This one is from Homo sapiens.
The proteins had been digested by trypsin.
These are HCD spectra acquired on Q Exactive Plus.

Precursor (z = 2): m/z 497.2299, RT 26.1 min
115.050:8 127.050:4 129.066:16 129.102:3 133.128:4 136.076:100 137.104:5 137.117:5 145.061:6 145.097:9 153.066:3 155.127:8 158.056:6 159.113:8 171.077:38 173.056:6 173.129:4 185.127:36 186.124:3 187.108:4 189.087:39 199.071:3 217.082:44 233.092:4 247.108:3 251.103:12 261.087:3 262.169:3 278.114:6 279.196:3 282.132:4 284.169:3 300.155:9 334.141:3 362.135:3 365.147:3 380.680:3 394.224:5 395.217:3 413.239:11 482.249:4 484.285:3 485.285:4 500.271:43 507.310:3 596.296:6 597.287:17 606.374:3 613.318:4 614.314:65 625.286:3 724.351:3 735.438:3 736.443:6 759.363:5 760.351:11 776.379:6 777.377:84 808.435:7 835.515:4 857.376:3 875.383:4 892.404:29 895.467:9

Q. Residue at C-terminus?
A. The residue is arginine (R).

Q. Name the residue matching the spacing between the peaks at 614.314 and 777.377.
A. The observed gap, 163.063, agrees with the residue mass of tyrosine (Y), 163.063.

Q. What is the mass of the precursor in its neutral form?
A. 992.445 Da [(m/z − 1.00728) × 2].

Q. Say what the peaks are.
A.
- 136.076: Y immonium
- 777.377: y(6)
- 614.314: y(5)
- 217.082: b(2)
- 500.271: y(4)
- 189.087: a(2)
- 185.127: y(1)
- 892.404: y(7)
- 597.287: y(5)-17
- 760.351: y(6)-17
- 413.239: y(3)
- 300.155: y(2)
- 278.114: internal YN
- 759.363: y(6)-18
- 875.383: y(7)-17
- 362.135: b(3)-18
- 380.680: y(6)-17^2
- 365.147: internal YNS
- 199.071: b(2)-18

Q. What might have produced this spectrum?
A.
1) TDYNSLDR[Label:13C(6)15N(4)] [99%]

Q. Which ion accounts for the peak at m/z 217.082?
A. The peak at m/z 217.082 is the ion b(2), which here means the first 2 residues (TD), charge 1+.

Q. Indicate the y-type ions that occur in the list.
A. y1, y2, y3, y4, y5, y6 and y7.

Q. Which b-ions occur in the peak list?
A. b2.